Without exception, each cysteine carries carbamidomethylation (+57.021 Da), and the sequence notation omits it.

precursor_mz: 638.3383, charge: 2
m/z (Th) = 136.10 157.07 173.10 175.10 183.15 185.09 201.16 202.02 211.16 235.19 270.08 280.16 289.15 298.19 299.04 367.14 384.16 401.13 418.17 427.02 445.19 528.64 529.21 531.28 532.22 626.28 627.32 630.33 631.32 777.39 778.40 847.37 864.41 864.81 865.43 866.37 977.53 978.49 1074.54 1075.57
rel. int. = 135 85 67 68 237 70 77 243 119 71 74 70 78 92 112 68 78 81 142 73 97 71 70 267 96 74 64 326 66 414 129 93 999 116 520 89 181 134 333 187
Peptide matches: {"SNPLSFVLNRE": "99%"}
Modified residues: none | Molecular formula: C56H90N16O18 | Calculated monoisotopic mass: 1274.6619 Da | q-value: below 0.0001 | Taxon: Trichodesmium erythraeum | Observed mass: 1274.662 Da | Residues the ladder does not order: S1-N2, N9-E11
Explained peaks: y3 418.17, y4 531.28, y5 630.33, y6 777.39, y7 864.41, y8 977.53, y9 1074.54, b2 202.02, b3 299.04, y3-NH3 401.13, y7-NH3 847.37, b2-NH3 185.09, a4 384.16, y4 13C 532.22, y5 13C 631.32, y6 13C 778.40, y8 13C 978.49, y9 13C 1075.57

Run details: Organism(s): Trichodesmium erythraeum IMS101. Conditions of this sample: strain: IMS101. Digestion protease: trypsin. Mass spectrometer used: Orbitrap Fusion. Fragment tolerance: 0.5 m/z.